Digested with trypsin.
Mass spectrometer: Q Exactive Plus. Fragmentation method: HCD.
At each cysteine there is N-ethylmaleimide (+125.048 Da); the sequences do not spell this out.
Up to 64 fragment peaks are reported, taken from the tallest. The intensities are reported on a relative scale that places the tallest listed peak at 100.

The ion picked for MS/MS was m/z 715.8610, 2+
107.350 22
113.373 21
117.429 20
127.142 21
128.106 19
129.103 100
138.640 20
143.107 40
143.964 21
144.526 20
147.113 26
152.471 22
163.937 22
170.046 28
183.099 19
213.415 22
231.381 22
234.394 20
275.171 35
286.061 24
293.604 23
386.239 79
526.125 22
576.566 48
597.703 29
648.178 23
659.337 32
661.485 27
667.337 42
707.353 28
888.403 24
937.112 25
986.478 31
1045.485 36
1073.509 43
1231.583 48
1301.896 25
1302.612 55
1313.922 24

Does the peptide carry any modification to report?
No, none to report.

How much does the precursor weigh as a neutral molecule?
M = (m/z − 1.00728) × 2 = 1429.707 Da.

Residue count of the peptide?
14 residues in total.

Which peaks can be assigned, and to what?
m/z 147.113: y1 +K
m/z 386.239: y4 +PAA
m/z 986.478: y9
m/z 1073.509: y10 +S
m/z 1231.583: y12 +SA
m/z 1302.612: y13 +A
m/z 659.337: b7
m/z 1045.485: b10 +EEQ
m/z 129.103: y1-H2O
m/z 707.353: precursor-NH3++

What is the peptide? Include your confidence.
KASASVDEEQPAAK (99%)

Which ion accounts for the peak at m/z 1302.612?
m/z 1302.612, ion y13, the last 13 residues (ASASVDEEQPAAK), charge 1+.

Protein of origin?
Titin (clone 1.14, B7Z0I8), residues 3072 to 3085 (other genes whose proteins hold it: 1).

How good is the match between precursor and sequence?
The calculated m/z equals 715.8597; accordingly, the error equals +1.8 ppm.